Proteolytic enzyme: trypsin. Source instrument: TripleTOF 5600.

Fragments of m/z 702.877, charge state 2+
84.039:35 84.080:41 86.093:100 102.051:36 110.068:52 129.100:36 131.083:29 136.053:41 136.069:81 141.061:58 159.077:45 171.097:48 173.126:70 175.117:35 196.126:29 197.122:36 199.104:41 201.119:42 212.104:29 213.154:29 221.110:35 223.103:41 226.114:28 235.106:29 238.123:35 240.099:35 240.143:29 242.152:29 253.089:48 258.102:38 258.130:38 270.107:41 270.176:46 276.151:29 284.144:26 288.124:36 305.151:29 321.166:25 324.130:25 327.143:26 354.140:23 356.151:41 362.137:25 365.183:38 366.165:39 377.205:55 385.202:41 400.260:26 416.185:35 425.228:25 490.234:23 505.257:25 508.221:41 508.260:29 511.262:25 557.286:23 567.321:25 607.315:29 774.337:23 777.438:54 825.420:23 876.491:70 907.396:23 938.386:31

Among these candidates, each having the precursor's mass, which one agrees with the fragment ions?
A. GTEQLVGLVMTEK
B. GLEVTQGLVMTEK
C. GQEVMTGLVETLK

Choice A (GTEQLVGLVMTEK).

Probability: 0.99
Peak annotations:
377.205 → y3
607.315 → y5
876.491 → y8
159.077 → b2
288.124 → b3
490.234 → y4-H2O
270.107 → b3-H2O
131.083 → a2
84.080 → immonium K-NH3